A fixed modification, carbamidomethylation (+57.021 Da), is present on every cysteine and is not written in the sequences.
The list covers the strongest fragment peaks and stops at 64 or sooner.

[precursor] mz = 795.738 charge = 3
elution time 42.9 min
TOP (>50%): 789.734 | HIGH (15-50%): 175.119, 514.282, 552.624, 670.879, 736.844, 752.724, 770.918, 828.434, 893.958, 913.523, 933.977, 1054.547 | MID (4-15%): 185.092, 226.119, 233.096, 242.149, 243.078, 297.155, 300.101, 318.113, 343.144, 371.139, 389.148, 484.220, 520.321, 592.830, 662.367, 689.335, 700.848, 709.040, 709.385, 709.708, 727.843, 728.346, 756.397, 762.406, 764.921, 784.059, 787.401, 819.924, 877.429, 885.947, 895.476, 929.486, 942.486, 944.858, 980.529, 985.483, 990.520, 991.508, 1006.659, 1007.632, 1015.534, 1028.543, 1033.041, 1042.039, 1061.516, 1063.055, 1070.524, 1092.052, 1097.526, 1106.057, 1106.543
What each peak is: y1 175.119 | a2 233.096 | int(QL) 242.149 | b2-H2O 243.078 | b3-H2O 300.101 | b3 318.113 | b4-H2O 371.139 | b4 389.148 | b5-H2O 484.220 | y11 2+ 592.830 | y12-NH3 2+ 662.367 | y12 2+ 670.879 | y20 3+ 709.040 | b13-H2O 2+ 727.843 | b13-H2O 2+ M+1 728.346 | b13 2+ 736.844 | y21 3+ 752.724 | y14-NH3 2+ 762.406 | y14 2+ 770.918 | p-H2O 3+ 789.734 | y15-NH3 2+ 819.924 | y15 2+ 828.434 | y16 2+ 885.947 | y9 913.523 | y17-NH3 2+ 933.977 | y17 2+ 942.486 | b18 2+ 985.483 | y18-NH3 2+ 990.520 | y10 1028.543 | y20-NH3 2+ 1054.547 | b20-H2O 2+ 1061.516 | y20 2+ 1063.055 | b20 2+ 1070.524 | b21-NH3 2+ 1097.526 | b21 2+ 1106.057
Top hit: EMGALLDDAERRDQLGQAGLAR (0.99)
Mods: none
Protein match: Glycosyl transferase (FRAAL1253, Q0RRA6)
Organism: Frankia alni

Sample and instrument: Taxonomy: Frankia alni ACN14a. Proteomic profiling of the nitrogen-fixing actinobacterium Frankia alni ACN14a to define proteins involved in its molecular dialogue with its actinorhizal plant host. Experimental condition: strain: ACN14a. Proteins were subjected to digestion with trypsin. For these measurements the instrument was Q Exactive.